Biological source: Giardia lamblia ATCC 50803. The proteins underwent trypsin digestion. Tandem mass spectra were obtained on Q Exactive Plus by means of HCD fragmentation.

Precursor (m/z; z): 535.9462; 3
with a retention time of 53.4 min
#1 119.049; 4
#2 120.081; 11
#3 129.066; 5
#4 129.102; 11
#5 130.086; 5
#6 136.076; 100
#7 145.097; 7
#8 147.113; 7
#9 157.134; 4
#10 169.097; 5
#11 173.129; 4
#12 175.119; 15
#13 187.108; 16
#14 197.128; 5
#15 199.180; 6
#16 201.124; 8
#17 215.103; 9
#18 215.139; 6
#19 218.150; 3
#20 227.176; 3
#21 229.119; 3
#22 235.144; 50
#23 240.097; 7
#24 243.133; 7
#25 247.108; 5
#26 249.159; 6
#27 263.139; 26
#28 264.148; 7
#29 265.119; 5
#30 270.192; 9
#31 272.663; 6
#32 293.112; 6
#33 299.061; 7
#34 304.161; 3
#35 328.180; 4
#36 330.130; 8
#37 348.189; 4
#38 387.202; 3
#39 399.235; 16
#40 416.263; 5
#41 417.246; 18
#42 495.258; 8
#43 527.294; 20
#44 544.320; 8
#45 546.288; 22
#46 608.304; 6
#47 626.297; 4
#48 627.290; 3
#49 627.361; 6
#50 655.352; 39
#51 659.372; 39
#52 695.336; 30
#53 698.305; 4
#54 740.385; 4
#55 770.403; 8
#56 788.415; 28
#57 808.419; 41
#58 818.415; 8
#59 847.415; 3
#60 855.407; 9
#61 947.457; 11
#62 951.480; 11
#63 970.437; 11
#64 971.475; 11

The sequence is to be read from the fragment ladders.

With m/z 535.9462 and charge 3+, the precursor has a neutral mass of 1604.817 Da.

Here is the y series, read from the C-terminus and starting from water plus a proton (19.018):
y1 175.119: +156.101 = R
y2 304.161: +129.042 = E
y3 417.246: +113.085 = L/I
y4 546.288: +129.042 = E
y5 659.372: +113.084 = L/I
y6 788.415: +129.043 = E
y7 951.480: +163.065 = Y
From the last y ion to the whole peptide (MH+): 654.34 = a gap (residues unknown)

b series from the N-terminal end, starting value H+ (1.007):
b2 270.192: +269.185 = a gap (could be L/I + R, in either order)
b3 399.235: +129.043 = E
b4 527.294: +128.059 = Q
b5 655.352: +128.058 = Q
b6 818.415: +163.063 = Y
b7 947.457: +129.042 = E

These steps get as far as [269.185 Da]EQQYELELER, leaving the gaps open. Read L as L or I.

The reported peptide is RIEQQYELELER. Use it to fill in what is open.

Gap 269.185 -> RI (269.185)
Calculated mass 1604.816 Da; observed 1604.817 Da.

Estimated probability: 0.99
Assigned peaks: immonium Y 136.076 | b5 655.352 | y5 659.372 | y6 788.415 | y4 546.288 | b4 527.294 | y3 417.246 | b3 399.235 | y1 175.119 | y7 951.480 | b7 947.457 | b2 270.192 | b6 818.415 | y6-H2O 770.403 | internal-IE 243.133 | b4^2 264.148 | internal-IE-CO 215.139 | internal-YE 293.112 | a5 627.361 | internal-YE-CO 265.119 | b5^2 328.180 | y2 304.161
Likely also present: VDDLMFNSK (2+, m/z 534.76): y1 147.113 | b2 215.103 | b3 330.130 | y3 348.189 | y4 495.258 | y5 626.297